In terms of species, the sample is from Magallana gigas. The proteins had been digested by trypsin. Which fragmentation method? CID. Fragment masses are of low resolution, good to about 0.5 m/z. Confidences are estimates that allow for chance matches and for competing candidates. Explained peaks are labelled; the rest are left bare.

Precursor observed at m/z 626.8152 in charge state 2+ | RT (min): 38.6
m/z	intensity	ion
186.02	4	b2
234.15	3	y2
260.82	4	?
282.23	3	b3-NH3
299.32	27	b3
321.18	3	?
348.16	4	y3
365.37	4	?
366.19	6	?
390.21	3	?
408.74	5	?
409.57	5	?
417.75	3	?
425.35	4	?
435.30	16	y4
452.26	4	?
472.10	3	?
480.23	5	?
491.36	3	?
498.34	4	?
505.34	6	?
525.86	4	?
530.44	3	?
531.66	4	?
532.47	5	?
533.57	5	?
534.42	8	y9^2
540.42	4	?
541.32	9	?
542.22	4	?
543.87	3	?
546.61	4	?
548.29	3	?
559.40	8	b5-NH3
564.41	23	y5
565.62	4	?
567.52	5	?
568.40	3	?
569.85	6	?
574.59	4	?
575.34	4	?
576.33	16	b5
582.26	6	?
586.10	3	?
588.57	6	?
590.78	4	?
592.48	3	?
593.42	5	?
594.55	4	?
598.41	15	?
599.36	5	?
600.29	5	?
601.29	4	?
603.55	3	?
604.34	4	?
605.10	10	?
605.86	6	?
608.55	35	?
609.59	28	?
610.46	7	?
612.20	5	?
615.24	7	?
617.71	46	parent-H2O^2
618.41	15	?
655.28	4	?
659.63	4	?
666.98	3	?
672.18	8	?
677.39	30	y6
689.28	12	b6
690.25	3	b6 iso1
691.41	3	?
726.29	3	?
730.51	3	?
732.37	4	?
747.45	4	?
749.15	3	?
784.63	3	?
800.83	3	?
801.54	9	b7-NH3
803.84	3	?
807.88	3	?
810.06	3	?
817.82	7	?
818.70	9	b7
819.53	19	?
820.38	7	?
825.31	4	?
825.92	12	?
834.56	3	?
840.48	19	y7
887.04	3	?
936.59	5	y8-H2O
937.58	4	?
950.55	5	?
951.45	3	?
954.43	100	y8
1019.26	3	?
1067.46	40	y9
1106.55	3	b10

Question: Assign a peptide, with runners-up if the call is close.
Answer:
- NAINYIESNSK, probability 99%

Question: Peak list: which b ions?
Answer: b2, b3, b5, b6, b7 and b10.